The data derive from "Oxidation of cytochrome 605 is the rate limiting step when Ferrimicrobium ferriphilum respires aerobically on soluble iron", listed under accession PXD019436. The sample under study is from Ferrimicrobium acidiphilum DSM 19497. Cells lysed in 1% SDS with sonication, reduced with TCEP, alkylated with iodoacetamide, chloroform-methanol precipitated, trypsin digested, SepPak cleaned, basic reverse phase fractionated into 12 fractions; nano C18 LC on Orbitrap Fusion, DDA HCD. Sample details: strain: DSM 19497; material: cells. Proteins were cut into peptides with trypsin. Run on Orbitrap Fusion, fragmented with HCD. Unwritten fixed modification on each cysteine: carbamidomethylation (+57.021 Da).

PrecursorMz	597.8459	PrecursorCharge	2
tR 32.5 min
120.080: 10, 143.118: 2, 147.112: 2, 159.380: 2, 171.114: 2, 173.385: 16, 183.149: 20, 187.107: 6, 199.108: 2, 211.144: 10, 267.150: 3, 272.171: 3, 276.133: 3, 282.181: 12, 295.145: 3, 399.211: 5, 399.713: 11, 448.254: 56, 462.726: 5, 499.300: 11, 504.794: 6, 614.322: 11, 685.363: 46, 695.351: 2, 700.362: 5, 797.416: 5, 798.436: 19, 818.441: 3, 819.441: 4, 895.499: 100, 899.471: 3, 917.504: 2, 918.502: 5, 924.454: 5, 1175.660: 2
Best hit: VSIPIADLNPR (0.99)
Modifications: none
Chemical formula: C53H91N15O16
Monoisotopic mass: 1193.6768 Da
Share of listed intensity explained: 70%
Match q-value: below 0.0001
Source protein: HTH-type transcriptional regulator GltC (gltC1, A0A0D8FUU1)
Protein positions: 253-263
Protein's organism: Ferrimicrobium acidiphilum
Order taken from the database: V1-S2, P4-I5, L8-N9, P10-R11
Identified fragments: 895.499 (y8), 448.254 (y8²⁺), 685.363 (y6), 183.149 (internal IP-CO), 282.181 (b3-H2O), 499.300 (y4), 614.322 (y5), 211.144 (internal IP), 187.107 (b2), 504.794 (y9²⁺), 272.171 (y2)